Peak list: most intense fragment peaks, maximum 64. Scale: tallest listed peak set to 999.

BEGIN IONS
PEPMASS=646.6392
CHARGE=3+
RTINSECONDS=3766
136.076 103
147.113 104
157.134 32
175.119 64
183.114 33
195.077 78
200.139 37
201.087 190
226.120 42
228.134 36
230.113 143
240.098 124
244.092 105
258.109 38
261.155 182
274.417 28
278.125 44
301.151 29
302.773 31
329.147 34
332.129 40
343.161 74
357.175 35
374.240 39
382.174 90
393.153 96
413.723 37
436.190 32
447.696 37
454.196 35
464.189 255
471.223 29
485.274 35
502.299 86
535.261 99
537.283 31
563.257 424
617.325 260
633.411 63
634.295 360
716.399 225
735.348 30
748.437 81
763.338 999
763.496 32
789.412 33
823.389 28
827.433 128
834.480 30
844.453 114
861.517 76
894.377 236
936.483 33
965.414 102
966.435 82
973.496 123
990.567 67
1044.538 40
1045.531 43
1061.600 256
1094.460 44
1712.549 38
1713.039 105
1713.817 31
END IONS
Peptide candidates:
* (+26)-HNDAVAEMAEQVDQLNK (0.85)
* anything else (0.15)
Modified residues: an acetaldehyde adduct on the N-terminus; Precursor mass error: +0.5 ppm; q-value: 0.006; Precursor neutral mass: 1936.896 Da; Residues the ladder does not order: H1-N2
Fragment annotation:
147.113  y1+
200.139  int(QV-CO)
201.087  int(AE)
228.134  int(QV)
230.113  int(EQ-CO)
240.098  int(EQ-H2O)
244.092  int(DQ)
258.109  int(EQ)
261.155  y2+
278.125  b2+
329.147  int(AEQ)
332.129  int(AEM)
343.161  int(QVD)
357.175  int(EQV)
374.240  y3+
382.174  b7++
393.153  b3+
413.723  y7-H2O++
447.696  b8++
464.189  b4+
471.223  int(QVDQ)
485.274  y4-NH3+
502.299  y4+
535.261  a5+
563.257  b5+
617.325  y5+
634.295  b6+
716.399  y6+
735.348  a7+
763.338  b7+
827.433  y7-NH3+
844.453  y7+
894.377  b8+
965.414  b9+
973.496  y8+
1044.538  y9+
1094.460  b10+

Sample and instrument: Taxonomy: Drosophila melanogaster. Sample conditions: material: flight muscle. Proteins were cut into peptides with trypsin. Fragmentation was carried out by HCD, with Q Exactive HF as the instrument.